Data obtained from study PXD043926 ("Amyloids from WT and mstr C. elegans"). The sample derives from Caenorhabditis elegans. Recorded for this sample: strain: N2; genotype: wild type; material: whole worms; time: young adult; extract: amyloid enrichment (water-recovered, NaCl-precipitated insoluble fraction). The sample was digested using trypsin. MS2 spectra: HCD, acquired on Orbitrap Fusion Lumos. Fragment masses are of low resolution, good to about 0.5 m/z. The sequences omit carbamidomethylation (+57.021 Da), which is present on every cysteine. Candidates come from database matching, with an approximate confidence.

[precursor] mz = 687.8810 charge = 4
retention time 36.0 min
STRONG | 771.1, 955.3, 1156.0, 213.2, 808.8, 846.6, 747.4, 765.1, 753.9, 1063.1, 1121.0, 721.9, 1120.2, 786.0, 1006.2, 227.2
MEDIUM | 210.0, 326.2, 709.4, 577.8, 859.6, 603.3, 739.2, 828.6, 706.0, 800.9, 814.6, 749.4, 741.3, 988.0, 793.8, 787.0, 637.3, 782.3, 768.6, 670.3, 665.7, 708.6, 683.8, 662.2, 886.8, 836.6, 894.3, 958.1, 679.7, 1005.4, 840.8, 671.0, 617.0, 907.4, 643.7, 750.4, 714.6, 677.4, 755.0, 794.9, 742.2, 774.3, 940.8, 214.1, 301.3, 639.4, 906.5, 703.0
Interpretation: LVIIANN(+0.98)TPPLRKSEIEYYAMLAK (prob. 75%); LVIIAN(+0.98)NTPPLRKSEIEYYAMLAK (prob. 10%)
Localization is not certain.
Precursor neutral mass: 2747.495 Da
Fragment ions under the best match: {"b2": 213.2, "b3": 326.2, "y16+++": 637.3, "y17+++": 671.0, "y18+++": 709.4, "y19+++": 747.4, "y20+++": 771.1, "y21+++": 808.8, "y22+++": 846.6, "y7": 859.6, "y15++": 906.5, "y16++": 955.3, "y18++": 1063.1, "y19++": 1120.2, "y20++": 1156.0}